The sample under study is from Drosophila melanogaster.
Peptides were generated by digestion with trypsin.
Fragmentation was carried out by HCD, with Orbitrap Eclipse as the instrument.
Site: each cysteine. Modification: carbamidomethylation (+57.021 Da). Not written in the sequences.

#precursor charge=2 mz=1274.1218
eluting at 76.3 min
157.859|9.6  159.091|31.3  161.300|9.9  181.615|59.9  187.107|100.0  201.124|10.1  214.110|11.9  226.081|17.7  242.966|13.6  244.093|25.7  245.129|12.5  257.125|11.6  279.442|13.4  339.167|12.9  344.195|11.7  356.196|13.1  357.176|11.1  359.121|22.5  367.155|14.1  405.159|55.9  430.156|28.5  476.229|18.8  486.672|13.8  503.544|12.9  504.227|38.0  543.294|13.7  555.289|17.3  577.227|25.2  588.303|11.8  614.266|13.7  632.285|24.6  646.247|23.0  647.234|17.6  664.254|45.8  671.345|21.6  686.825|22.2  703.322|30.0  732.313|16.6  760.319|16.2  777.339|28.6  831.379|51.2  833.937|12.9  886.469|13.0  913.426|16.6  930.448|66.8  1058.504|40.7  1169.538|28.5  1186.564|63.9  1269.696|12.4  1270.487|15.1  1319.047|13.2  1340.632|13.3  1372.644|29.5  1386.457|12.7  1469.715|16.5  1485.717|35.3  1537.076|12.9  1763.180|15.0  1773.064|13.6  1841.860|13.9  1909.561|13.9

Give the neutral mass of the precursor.
2546.229 Da, from (m/z − 1.00728) × 2.

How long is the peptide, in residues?
22 amino acid residues.

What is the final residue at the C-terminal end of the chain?
That is alanine (A).

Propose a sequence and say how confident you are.
* CPFVQAQVQQWISFADNEIVPA [99%]

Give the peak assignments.
m/z 187.107: y_2
m/z 405.159: b_3
m/z 504.227: b_4
m/z 632.285: b_5
m/z 703.322: b_6
m/z 831.379: b_7
m/z 930.448: b_8
m/z 1058.504: b_9
m/z 1186.564: b_10
m/z 1372.644: b_11
m/z 1485.717: b_12
m/z 913.426: b_8-NH3
m/z 1169.538: b_10-NH3
m/z 476.229: a_4
m/z 201.124: IS internal
m/z 226.081: NE-H2O internal
m/z 244.093: NE internal
m/z 245.129: PF internal
m/z 257.125: QQ internal
m/z 339.167: NEI-H2O internal
m/z 344.195: PFV internal
m/z 357.176: NEI internal
m/z 359.121: DNE internal
m/z 430.156: ADNE internal
m/z 543.294: PFVQA internal
m/z 671.345: PFVQAQ internal
m/z 159.091: immonium W

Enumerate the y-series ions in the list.
y2.

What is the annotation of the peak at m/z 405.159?
The peak at m/z 405.159 is the ion b_3, which here means the first 3 residues (CPF), charge 1+.

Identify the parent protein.
Elongation factor 1-gamma (eEF1gamma, Q9NJH0), residues 86 to 107.

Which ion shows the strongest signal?
The peak at m/z 187.107 is y_2: the last 2 residues (PA), charge 1+.